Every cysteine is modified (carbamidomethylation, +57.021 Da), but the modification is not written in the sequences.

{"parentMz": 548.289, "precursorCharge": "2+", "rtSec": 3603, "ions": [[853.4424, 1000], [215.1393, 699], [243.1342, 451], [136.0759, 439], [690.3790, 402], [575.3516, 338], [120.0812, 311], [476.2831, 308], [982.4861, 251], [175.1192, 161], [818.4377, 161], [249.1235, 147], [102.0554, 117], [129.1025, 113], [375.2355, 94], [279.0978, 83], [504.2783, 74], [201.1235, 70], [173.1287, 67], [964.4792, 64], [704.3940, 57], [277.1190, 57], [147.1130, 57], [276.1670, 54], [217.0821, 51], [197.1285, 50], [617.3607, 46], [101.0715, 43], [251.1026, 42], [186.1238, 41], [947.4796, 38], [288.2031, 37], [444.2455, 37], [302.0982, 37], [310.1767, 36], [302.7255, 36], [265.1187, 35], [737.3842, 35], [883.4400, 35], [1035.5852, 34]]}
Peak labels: Imm-E = 102.0554; Imm-Y = 136.0759; internal VT-CO = 173.1287; y1+ = 175.1192; internal VT = 201.1235; a2+ = 215.1393; b2+ = 243.1342; internal YD-CO = 251.1026; y2+ = 276.1670; internal YD = 279.0978; y3+ = 375.2355; y4+ = 476.2831; y5+ = 575.3516; y6+ = 690.3790; y7+ = 853.4424; y8-H2O+ = 964.4792; y8+ = 982.4861
Best hit: LEYDVTVTR
Estimated confidence: confident, 99%
Molecular formula: C48H78N12O17
Calculated monoisotopic mass: 1094.5608 Da
Share of listed intensity explained: 75%
Protein: Pleckstrin homology domain-containing family A member 5 (PLEKHA5, Q9HAU0)
Protein positions: 725-733
Measured neutral mass: 1094.563 Da
Order not fixed by the main ion series: none

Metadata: In terms of species, the sample is from Homo sapiens. Sample conditions: material: saliva; clinical group: healthy; fraction: 8. The enzyme used for digestion was trypsin. The fragmentation method was HCD.